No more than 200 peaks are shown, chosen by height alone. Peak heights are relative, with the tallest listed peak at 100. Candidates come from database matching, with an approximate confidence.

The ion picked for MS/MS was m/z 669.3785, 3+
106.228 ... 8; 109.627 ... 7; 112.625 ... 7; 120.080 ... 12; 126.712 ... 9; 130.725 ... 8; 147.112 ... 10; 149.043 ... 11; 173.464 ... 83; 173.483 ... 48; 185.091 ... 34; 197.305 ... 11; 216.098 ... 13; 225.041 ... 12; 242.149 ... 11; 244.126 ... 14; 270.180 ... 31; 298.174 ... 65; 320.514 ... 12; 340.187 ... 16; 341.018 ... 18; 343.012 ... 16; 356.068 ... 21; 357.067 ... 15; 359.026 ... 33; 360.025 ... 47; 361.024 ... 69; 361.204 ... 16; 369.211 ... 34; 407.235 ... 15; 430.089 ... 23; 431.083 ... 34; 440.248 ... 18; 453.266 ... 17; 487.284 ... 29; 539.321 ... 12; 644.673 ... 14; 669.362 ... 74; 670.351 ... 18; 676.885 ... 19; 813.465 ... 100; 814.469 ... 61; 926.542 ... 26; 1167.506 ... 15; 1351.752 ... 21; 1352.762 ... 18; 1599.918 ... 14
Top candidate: (+42.01)-AAIAATNPSQLLPLELVDK (prob. 0.90)
PTMs: acetylation on the N-terminus | Molecular formula: C90H152N22O29 | Monoisotopic mass: 2005.1096 Da | Precursor mass error: +2.0 ppm | Explained intensity: 36% | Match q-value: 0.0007 | From protein: U6 snRNA-associated Sm-like protein LSm5 (LSM5, A0ABQ8M6Y5) | Species: Labeo rohita | Measured neutral mass: 2005.114 Da | Order taken from the database: A1-A2, T6-L11, P13-L16, V17-D18
Interpreted peaks: y1+ at 147.112 | y3+ at 361.204 | y7+ at 813.465 | y7++ at 407.235 | y8+ at 926.542 | b2+ at 185.091 | b3+ at 298.174 | b4+ at 369.211 | b5+ at 440.248 | y2-H2O+ at 244.126 | a3+ at 270.180 | LPLE internal at 453.266 | y7+ 13C at 814.469

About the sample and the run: Taxon: Labeo rohita. Sample details: material: intestine tissue; treatment: vehicle (PBS injection); time: 48 hours post infection. Proteins were digested with trypsin. Spectra were recorded on Orbitrap Fusion using HCD fragmentation.